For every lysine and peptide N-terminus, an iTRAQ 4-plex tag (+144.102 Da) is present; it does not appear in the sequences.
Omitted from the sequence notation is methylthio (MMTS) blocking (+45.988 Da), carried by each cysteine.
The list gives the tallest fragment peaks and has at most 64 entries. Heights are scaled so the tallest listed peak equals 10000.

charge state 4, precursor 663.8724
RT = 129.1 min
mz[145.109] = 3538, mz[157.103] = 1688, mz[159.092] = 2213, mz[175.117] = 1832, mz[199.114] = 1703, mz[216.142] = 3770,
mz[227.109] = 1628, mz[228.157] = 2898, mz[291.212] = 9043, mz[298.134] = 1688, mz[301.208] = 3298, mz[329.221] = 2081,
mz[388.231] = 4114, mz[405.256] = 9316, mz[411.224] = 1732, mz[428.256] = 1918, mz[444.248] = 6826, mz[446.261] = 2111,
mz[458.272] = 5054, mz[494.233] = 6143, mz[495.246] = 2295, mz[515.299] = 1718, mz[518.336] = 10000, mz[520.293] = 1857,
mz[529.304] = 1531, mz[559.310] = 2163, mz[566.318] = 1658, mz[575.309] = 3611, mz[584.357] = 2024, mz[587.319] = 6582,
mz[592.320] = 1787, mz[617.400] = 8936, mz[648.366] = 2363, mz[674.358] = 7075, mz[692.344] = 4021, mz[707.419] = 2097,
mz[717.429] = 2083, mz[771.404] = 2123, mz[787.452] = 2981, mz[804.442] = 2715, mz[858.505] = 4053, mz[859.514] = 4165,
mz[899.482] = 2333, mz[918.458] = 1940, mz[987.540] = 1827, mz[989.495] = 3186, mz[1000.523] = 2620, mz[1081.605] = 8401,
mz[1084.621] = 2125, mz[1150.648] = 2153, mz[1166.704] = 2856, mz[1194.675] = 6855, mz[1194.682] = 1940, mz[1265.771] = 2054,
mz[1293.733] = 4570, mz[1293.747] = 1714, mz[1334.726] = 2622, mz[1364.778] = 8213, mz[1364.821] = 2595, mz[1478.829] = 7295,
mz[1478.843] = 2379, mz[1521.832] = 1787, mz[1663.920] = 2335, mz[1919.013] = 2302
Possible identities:
1. AIEEPLRQIVANAGGEGSVVLNK | almost certain, 99%
Elemental formula: C110[13C]6H198N32[15N]2O36 | Backbone bonds with an ion: 13 of 22 | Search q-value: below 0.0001 | Protein match: Chaperonin GroEL (groEL, B5EN19) | Location: 446-468 | Organism: Acidithiobacillus ferrooxidans
Annotated peaks:
291.212	y1
405.256	y2
518.336	y3
617.400	y4
216.142	b1
458.272	b3
587.319	b4
1081.605	b8
1194.682	b9
1293.747	b10
1364.821	b11
1478.843	b12
1663.920	b15
388.231	y2-NH3
1919.013	b18-H2O
1265.771	a10
145.109	cleaved tag

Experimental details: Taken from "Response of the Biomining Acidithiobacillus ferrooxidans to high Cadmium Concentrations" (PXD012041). Sample: Acidithiobacillus ferrooxidans ATCC 53993. Recorded for this sample: strain: ATCC 53993; material: cells; itraq mix: control (114), adapted to 100 mM CdSO4 (115), 60 min shock in 75 mM CdSO4 (116). Proteolytic enzyme: trypsin. The instrument was TripleTOF 5600.